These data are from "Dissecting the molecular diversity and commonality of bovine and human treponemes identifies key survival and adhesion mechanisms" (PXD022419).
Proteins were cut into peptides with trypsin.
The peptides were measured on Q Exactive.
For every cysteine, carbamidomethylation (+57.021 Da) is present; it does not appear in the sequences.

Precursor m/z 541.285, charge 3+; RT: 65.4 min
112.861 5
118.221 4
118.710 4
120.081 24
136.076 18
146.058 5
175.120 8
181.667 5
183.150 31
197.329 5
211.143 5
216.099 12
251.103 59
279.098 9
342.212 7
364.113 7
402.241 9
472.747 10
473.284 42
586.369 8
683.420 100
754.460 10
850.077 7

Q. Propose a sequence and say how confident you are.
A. DYFNTNIAPLAGGIR [confident, 99%]

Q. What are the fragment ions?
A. [(120.08, "immonium F"), (136.08, "immonium Y"), (175.12, "y1"), (183.15, "internal PL-CO"), (211.14, "internal PL"), (216.10, "internal NT"), (251.10, "a2"), (279.10, "b2"), (342.21, "y7++"), (402.24, "y4"), (473.28, "y5"), (586.37, "y6"), (683.42, "y7"), (754.46, "y8")]